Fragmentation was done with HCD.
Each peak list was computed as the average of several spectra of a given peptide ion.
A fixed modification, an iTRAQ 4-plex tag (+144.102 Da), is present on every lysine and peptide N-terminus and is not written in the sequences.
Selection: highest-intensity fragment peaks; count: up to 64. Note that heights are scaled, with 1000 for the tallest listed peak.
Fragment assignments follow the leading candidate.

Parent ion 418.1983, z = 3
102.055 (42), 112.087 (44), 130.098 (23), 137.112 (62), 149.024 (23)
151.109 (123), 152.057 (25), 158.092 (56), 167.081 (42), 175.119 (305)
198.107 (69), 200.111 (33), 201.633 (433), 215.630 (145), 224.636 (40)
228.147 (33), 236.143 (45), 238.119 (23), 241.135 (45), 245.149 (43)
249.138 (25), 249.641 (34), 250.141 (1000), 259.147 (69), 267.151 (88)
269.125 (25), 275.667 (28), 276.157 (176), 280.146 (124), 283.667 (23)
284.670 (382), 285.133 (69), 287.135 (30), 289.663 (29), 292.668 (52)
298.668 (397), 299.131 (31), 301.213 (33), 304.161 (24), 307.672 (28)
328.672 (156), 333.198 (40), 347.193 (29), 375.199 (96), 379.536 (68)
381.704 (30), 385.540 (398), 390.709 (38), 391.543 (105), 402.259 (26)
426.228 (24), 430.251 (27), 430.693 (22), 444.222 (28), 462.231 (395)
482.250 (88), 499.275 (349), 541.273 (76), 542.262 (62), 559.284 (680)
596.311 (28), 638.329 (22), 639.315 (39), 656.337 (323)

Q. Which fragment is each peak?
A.
m/z 250.141: b3-H3PO4++
m/z 559.284: y5
m/z 385.540: prec-H3PO4+++
m/z 298.668: b4-H3PO4++
m/z 462.231: y4
m/z 499.275: b3-H3PO4
m/z 656.337: y6
m/z 175.119: y1
m/z 328.672: y6++
m/z 215.630: b2++
m/z 280.146: y5++
m/z 151.109: b1++
m/z 375.199: y3
m/z 541.273: y5-H2O
m/z 542.262: y5-NH3
m/z 158.092: y1-NH3
m/z 112.087: immonium R-NH3
m/z 102.055: immonium E
m/z 639.315: y6-NH3
m/z 390.709: b6-H3PO4++
m/z 301.213: b1
m/z 299.131: b3++
m/z 287.135: y2-NH3
m/z 347.193: b5-H3PO4++
m/z 444.222: y4-H2O
m/z 430.251: b2
m/z 402.259: a2
m/z 304.161: y2
m/z 426.228: b7-H3PO4++
m/z 430.693: b6-H2O++
m/z 638.329: y6-H2O

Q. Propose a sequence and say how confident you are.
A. RES(ph)PPSAER, probability 99%

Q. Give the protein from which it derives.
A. Tensin-3 (Tns3, Q5SSZ5), residues 932 to 940.

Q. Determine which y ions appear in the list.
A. y1, y2, y3, y4, y5 and y6.

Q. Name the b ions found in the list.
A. b1, b2 and b3.

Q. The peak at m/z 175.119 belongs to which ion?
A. m/z 175.119 = y1; the last residue (R), charge 1+.